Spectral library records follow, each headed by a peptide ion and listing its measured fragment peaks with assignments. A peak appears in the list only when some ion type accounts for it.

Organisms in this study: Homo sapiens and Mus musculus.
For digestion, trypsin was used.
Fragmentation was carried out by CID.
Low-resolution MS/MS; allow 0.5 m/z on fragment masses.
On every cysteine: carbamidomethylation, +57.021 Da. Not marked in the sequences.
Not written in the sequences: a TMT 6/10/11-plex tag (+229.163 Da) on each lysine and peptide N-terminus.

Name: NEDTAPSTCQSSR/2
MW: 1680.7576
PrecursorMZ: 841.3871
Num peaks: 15
344.24 125 b1
445.34 51 a2
473.14 91 b2
588.21 999 b3
589.13 491 b3 isotope
689.19 202 b4
760.38 388 b5
808.33 56 y7-NH3
833.25 902 precursor-NH3 2+
922.26 260 y8
944.45 53 b7
993.57 68 y9
1094.41 526 y10
1192.53 55 y11-NH3
1209.38 109 y11
Confidence in the match: 99%

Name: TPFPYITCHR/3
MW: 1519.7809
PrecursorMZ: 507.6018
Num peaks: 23
287.22 102 y4 2+
312.20 70 y2
331.24 62 b1
336.82 370 b4 2+
343.83 162 y5 2+
418.40 122 b5 2+
425.11 53 y6 2+
472.19 190 y3
473.54 378 y7 2+
501.84 588 precursor-H2O 3+
525.33 125 b7 2+
573.27 742 y4
574.22 274 y4 isotope
575.26 999 b3
576.28 360 b3 isotope
674.14 88 b9 2+
686.28 371 y5
687.36 209 y5 isotope
835.38 286 b5
849.35 120 y6
946.42 55 y7
947.43 41 y7 isotope
948.39 52 b6
Confidence in the match: 99%

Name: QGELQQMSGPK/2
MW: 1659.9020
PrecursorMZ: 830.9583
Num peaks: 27
358.29 231 b1 or y1-H2O
376.11 101 y1
415.29 117 b2
473.28 436 y2
516.28 82 a3
530.37 347 y3
544.23 643 b3
617.36 642 y4
657.37 348 b4
748.36 505 y5
749.47 84 y5 isotope
822.25 999 precursor-H2O 2+
858.37 91 y6-H2O
859.40 172 y6-NH3
860.25 97 y6-NH3 isotope
876.39 151 y6
913.28 383 b6
1004.49 203 y7
1044.51 408 b7
1045.49 78 b7 isotope
1117.42 369 y8
1131.45 338 b8
1132.34 106 b8 isotope
1188.42 240 b9
1246.65 76 y9
1303.43 424 y10
1304.61 244 y10 isotope
Confidence in the match: 99%